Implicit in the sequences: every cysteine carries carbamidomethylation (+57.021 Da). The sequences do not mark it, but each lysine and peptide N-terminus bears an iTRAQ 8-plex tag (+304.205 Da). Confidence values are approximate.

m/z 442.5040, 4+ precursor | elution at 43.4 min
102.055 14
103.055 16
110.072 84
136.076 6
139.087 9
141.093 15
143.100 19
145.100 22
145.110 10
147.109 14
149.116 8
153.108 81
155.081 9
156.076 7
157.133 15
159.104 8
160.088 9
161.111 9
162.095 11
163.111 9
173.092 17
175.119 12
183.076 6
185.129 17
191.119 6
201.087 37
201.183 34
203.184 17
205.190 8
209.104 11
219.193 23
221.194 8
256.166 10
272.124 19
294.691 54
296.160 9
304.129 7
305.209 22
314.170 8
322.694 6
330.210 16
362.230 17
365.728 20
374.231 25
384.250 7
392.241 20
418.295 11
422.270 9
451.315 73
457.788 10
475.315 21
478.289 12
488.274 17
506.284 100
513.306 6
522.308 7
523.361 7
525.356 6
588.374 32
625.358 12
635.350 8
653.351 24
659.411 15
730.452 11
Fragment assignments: 451.32: y1+, 588.37: y2+, 294.69: y2++, 659.41: y3+, 330.21: y3++, 730.45: y4+, 365.73: y4++, 422.27: y5++, 457.79: y6++, 522.31: y7++, 392.24: b1+, 506.28: b2+, 653.35: b3+, 513.31: y7-H2O++, 488.27: b2-H2O+, 478.29: a2+, 625.36: a3+, 157.13: AL-CO internal, 173.09: AE-CO internal, 183.08: AE-H2O internal, 185.13: AL internal, 201.09: AE internal, 209.10: AH internal, 256.17: ALA internal, 272.12: AEA internal, 296.16: EAL-H2O internal, 314.17: EAL internal, 102.06: immonium E, 110.07: immonium H, 305.21: tag ion
Ranked matches:
#1 SNFAEALAAHK (almost certain, 99%)
Modified residues: only the fixed ones | Calculated mass: 1765.9936 Da | Precursor error: -3.8 ppm | Matched intensity: 59% | Backbone bonds with an ion: 10 of 10 | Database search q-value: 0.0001 | Taxon: Homo sapiens | Precursor neutral mass: 1765.987 Da

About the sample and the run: Sample source (organism): Homo sapiens. Recorded for this sample: material: uterosacral ligament connective tissue. The proteins had been digested by trypsin. Mass spectrometer used: Q Exactive.